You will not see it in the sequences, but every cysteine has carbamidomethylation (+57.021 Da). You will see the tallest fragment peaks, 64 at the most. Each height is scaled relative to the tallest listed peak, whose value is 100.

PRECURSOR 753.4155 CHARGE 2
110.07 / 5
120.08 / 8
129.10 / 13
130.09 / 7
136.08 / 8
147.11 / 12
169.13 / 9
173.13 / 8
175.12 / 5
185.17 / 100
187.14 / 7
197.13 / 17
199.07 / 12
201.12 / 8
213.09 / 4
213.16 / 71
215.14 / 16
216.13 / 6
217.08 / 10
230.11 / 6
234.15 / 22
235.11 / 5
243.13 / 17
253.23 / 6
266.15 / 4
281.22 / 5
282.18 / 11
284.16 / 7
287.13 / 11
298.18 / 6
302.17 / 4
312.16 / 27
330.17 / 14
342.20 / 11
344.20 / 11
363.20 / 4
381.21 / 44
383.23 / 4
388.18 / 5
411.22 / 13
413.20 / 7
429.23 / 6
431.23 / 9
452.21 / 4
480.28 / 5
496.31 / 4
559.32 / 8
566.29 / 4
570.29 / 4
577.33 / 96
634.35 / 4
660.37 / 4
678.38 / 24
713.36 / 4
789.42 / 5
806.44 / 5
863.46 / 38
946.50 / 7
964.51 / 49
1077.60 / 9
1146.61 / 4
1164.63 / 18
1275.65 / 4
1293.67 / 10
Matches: {"VLESITGQTPVFSK": "99%"}
Molecular formula: C68H112N16O22 | Share of listed intensity explained: 91% | Bond coverage: 12 of 13 | Observed mass: 1504.816 Da | Order not shown by the fragments: V1-L2
Peak labels: immonium F 120.08; y1-H2O 129.10; y1-NH3 130.09; y1 147.11; internal PV-CO 169.13; internal SI-CO 173.13; a2 185.17; internal IT-CO 187.14; internal PV 197.13; internal ES-H2O 199.07; internal SI 201.12; b2 213.16; internal IT 215.14; y2-H2O 216.13; internal ES 217.08; internal QT 230.11; y2 234.15; internal FS 235.11; internal LE 243.13; internal SIT-H2O 284.16; internal TGQ 287.13; internal TPV 298.18; internal SIT 302.17; internal LES-H2O 312.16; internal LES 330.17; b3 342.20; internal PVF 344.20; y3-H2O 363.20; y3 381.21; internal TGQT 388.18; b4-H2O 411.22; b4 429.23; internal PVFS 431.23; y4 480.28; y5-H2O 559.32; y5 577.33; y6-H2O 660.37; y6 678.38; y7-NH3 789.42; y7 806.44; y8 863.46; y9-H2O 946.50; y9 964.51; y10 1077.60; y11-H2O 1146.61; y11 1164.63; y12-H2O 1275.65; y12 1293.67

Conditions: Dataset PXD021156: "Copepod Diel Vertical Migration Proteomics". The sample: organism: Pleuromamma xiphias; material: whole body (single copepod); setting: open ocean, subtropical Atlantic, plankton tow. The peptides come from proteins digested with trypsin. These are HCD spectra acquired on Q Exactive.